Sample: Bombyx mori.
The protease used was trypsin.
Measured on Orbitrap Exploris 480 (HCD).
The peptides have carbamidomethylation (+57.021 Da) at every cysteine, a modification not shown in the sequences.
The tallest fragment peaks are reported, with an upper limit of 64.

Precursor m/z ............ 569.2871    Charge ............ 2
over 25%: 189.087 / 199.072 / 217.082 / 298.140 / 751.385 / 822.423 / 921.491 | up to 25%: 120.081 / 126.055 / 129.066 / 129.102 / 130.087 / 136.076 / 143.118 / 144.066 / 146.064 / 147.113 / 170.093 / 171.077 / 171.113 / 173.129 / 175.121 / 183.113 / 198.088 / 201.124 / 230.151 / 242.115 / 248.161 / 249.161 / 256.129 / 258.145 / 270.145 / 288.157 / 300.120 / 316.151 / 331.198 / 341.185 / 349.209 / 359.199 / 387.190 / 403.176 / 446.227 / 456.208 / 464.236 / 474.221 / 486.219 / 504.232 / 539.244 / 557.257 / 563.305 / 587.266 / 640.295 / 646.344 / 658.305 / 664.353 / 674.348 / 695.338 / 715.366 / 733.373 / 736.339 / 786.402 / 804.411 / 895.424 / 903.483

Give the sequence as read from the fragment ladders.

The precursor ion at m/z 569.2871 carries charge 2+, so its neutral mass is 1136.560 Da.

y ions: C-terminus first, starting mass water plus a proton (19.018):
y1 147.113: +128.095 = K
y2 248.161: +101.048 = T
y3 349.209: +101.048 = T
y4 464.236: +115.027 = D
y5 563.305: +99.069 = V
y6 664.353: +101.048 = T
y7 751.385: +87.032 = S
y8 822.423: +71.038 = A
y9 921.491: +99.068 = V
End of the y ladder to MH+: 216.08 = a gap that may be D + T, or E + S (this step gives no order)

The b series goes from the N-terminus, and its starting value is a proton (1.007):
b2 217.082: +216.075 = a gap that may be D + T, or E + S (this step gives no order)
b3 316.151: +99.069 = V
b4 387.190: +71.039 = A
b5 474.221: +87.031 = S

That gives <gap 216.075>VASTVDTTK; these steps do not settle the rest.

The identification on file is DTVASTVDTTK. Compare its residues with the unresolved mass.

DT accounts for the 216.075 gap (calc. 216.075).
Its calculated mass is 1136.556 Da, and the precursor gives 1136.560.

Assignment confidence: 0.99
Fragment matches: 822.423 = y8; 751.385 = y7; 298.140 = b3-H2O; 217.082 = b2; 189.087 = a2; 199.072 = b2-H2O; 921.491 = y9; 464.236 = y4; 349.209 = y3; 316.151 = b3; 664.353 = y6; 129.102 = y1-H2O; 563.305 = y5; 804.411 = y8-H2O; 143.118 = internal-VA-CO; 171.113 = internal-VA; 248.161 = y2; 147.113 = y1; 173.129 = internal-TV-CO; 733.373 = y7-H2O; 387.190 = b4; 201.124 = internal-TV; 130.087 = y1-NH3; 446.227 = y4-H2O; 903.483 = y9-H2O; 288.157 = a3; 557.257 = b6-H2O; 331.198 = y3-H2O; 474.221 = b5; 183.113 = internal-TV-H2O; 646.344 = y6-H2O; 456.208 = b5-H2O; 230.151 = y2-H2O; 258.145 = internal-VAS